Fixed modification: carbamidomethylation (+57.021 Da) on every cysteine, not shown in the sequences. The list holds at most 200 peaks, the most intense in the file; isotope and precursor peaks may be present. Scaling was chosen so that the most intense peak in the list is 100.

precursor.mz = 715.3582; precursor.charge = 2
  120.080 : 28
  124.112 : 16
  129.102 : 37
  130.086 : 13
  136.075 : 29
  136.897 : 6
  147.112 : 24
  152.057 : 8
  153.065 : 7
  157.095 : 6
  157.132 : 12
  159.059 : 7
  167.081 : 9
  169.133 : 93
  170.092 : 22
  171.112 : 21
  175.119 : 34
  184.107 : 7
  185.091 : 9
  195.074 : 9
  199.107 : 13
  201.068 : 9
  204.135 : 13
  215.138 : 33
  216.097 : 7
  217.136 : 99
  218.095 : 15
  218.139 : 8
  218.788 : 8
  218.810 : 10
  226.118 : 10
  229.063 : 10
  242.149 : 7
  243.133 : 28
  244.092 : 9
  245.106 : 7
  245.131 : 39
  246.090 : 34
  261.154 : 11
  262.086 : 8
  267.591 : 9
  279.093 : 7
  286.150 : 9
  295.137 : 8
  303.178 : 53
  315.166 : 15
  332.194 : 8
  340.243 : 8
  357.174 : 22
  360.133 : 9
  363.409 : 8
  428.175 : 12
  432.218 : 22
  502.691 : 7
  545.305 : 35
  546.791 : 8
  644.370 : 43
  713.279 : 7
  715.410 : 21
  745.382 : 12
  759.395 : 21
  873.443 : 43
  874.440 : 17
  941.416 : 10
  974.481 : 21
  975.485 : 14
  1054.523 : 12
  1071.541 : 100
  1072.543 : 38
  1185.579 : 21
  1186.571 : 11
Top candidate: IMNPTNDVLEQR [very high, 99%]
Modified residues: none; Elemental formula: C59H100N18O21S; Theoretical neutral mass: 1428.7031 Da; Share of listed intensity explained: 56%; Bond coverage: 10 of 11; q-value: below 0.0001; Residues the ladder does not order: I1-M2
Fragment annotation:
- 1071.541: y9+
- 217.136: a2+
- 303.178: y2+
- 644.370: y5+
- 873.443: y7+
- 245.131: b2+
- 1072.543: y9+ iso1
- 545.305: y4+
- 175.119: y1+
- 246.090: internal-MN
- 215.138: internal-LE-CO
- 243.133: internal-LE
- 432.218: y3+
- 1185.579: y10+
- 974.481: y8+
- 759.395: y6+
- 171.112: internal-PT-CO
- 874.440: y7+ iso1
- 218.095: internal-MN-CO
- 975.485: y8+ iso1
- 199.107: internal-PT
- 1054.523: y9-NH3+
- 428.175: internal-PTND
- 286.150: y2-NH3+
- 218.139: a2+ iso1
- 216.097: internal-TN

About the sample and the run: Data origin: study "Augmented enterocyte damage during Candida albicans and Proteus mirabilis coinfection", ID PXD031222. Organisms in this study: Candida albicans and Proteus mirabilis HI4320. The sample: strain: HI4320; medium: KBM cell culture medium; treatment: none (unconditioned medium); time: 5 h. Digested with trypsin. Spectrometer: Q Exactive HF.